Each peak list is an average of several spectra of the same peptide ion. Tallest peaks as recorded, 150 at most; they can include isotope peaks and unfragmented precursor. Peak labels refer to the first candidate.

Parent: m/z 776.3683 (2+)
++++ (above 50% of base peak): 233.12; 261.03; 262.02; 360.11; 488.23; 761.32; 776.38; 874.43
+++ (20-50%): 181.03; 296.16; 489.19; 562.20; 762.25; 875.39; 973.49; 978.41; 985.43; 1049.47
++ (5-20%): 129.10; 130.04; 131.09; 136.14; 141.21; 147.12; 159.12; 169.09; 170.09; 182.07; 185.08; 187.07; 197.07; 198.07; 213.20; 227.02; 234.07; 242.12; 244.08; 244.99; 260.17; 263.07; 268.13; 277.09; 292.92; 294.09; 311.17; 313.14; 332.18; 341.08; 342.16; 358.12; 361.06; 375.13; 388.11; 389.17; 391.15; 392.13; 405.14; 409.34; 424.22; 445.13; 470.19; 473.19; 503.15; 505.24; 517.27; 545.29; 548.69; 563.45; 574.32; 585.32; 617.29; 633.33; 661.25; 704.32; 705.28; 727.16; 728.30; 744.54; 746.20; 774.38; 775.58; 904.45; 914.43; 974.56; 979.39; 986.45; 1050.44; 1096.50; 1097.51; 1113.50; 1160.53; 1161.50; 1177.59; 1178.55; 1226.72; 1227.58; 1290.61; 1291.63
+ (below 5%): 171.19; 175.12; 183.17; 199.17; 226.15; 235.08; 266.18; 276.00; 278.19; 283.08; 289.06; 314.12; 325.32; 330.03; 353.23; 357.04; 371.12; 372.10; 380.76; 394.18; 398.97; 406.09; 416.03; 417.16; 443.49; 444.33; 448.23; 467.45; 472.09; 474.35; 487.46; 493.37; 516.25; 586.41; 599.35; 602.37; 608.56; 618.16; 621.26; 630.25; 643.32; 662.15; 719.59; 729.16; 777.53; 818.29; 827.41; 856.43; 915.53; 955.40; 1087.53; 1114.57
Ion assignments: y1 +K = 147.12, y3 +WD = 448.23, y4 +G = 505.24, y5 +G = 562.20, y6 +V = 661.25, y9 +GM(ox)I = 978.41, y10 +A = 1049.47, y11 +Q = 1177.59, y12 +L = 1290.61, b3 +NM(ox)L = 375.13, b4 +Q = 503.15, b5 +A = 574.32, y1-H2O = 129.10, y11-NH3 = 1160.53, b2-NH3 = 244.99, b3-H2O = 357.04, b3-NH3 = 358.12, b11-NH3 = 1087.53, y2-H2O or b2-H2O = 244.08, b2 or y2 = 262.02, Imm-W = 159.12, y6 isotope = 662.15, y9 isotope = 979.39, y10 isotope = 1050.44, y11-NH3 isotope = 1161.50, y11 isotope = 1178.55, y12 isotope = 1291.63
ID: NM(ox)LQAGM(ox)IVGGWDK
Assignment confidence: 0.99
Mods: oxidation on M2 and oxidation on M7
Chemical formula: C66H106N18O21S2
Calculated mass: 1550.7221 Da
Matched intensity: 22%
Stretches of unproven order: N1-M2, G6-I8, W12-D13

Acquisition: organism=Zea mays. The fragmentation method was HCD. Expect fragment mass errors of up to 0.5 m/z.